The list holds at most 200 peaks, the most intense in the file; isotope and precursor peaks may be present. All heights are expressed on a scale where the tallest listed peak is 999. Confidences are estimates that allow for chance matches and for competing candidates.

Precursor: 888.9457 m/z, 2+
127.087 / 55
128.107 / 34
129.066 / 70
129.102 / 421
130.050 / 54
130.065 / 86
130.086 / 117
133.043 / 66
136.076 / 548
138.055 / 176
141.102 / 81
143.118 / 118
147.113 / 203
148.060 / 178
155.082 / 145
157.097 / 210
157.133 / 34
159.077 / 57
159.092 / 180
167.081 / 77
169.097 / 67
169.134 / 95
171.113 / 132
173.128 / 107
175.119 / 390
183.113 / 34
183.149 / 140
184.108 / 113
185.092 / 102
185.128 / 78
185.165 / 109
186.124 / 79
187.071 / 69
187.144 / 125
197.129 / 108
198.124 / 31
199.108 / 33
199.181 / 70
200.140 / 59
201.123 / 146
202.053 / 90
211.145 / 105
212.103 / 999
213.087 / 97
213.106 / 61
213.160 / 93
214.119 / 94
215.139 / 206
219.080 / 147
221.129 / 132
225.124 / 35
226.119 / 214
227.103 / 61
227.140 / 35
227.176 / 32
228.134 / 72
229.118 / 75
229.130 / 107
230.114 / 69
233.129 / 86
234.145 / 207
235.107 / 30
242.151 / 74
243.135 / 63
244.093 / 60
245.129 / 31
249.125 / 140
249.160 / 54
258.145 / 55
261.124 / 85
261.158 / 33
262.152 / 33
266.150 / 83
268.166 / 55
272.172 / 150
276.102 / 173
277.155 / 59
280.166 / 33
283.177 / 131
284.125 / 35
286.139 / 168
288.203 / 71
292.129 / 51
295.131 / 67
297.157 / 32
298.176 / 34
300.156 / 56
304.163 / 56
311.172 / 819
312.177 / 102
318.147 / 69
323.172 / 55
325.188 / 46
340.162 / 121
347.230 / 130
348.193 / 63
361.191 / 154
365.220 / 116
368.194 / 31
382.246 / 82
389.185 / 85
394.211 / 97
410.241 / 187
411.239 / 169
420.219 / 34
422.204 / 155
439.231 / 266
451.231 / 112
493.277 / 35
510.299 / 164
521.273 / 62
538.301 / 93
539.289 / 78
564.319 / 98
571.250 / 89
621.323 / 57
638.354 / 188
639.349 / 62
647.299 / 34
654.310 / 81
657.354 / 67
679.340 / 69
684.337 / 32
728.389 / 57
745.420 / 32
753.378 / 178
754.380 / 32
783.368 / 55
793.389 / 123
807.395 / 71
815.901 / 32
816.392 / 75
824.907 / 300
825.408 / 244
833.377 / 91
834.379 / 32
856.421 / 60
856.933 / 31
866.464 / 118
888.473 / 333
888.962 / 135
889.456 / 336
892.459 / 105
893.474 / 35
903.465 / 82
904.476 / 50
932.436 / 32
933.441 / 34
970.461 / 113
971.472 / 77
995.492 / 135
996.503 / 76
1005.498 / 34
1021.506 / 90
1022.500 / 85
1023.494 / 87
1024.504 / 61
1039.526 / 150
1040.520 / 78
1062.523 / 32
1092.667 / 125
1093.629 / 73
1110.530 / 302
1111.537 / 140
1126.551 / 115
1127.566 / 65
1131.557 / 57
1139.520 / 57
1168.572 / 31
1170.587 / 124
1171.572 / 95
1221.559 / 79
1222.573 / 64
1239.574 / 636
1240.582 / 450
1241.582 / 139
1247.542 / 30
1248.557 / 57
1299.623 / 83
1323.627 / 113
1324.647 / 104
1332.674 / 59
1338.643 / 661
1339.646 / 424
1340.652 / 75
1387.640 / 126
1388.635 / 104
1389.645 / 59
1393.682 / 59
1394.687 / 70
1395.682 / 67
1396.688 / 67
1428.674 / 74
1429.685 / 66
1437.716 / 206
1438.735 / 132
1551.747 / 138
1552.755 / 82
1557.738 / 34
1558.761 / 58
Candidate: GAPNVVEDEIDQYLSK [very strong, 99%]
Modifications: none; Calculated monoisotopic mass: 1775.8578 Da; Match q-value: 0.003; Protein match: Nuclear protein localization protein 4 homolog (NPLOC4, Q8TAT6); Species: Homo sapiens; Precursor neutral mass: 1775.877 Da
Fragment ions:
* 311.172 = internal PNV
* 1338.643 = y11
* 1239.574 = y10
* 136.076 = Y immonium
* 1240.582 = y10 13C
* 1339.646 = y11 13C
* 129.102 = y1-H2O
* 1110.530 = y9
* 824.907 = y14 2+
* 439.231 = b5
* 825.408 = y14 2+ 13C
* 226.119 = b3
* 234.145 = y2
* 1437.716 = y12
* 147.113 = y1
* 638.354 = y5
* 410.241 = internal PNVV
* 753.378 = y6
* 411.239 = a5
* 510.299 = y4
* 422.204 = b5-NH3
* 1111.537 = y9 13C
* 1241.582 = y10 13C2
* 1551.747 = y13
* 347.230 = y3
* 340.162 = b4
* 866.464 = y7
* 130.086 = y1-NH3
* 312.177 = internal PNV 13C
* 538.301 = b6
* 1552.755 = y13 13C
* 654.310 = internal PNVVED
* 1221.559 = y10-H2O
* 816.392 = y14-NH3 2+
* 1340.652 = y11 13C2
* 129.066 = b2
* 1222.573 = y10-H2O 13C
* 521.273 = b6-NH3
* 1139.520 = b11
* 621.323 = y5-NH3
* 754.380 = y6 13C
* 815.901 = y14-H2O 2+
* 198.124 = a3

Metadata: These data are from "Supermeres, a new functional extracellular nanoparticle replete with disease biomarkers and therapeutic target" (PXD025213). The sample was obtained from Homo sapiens. The digestion used trypsin. Instrument = Q Exactive Plus; fragmentation = HCD.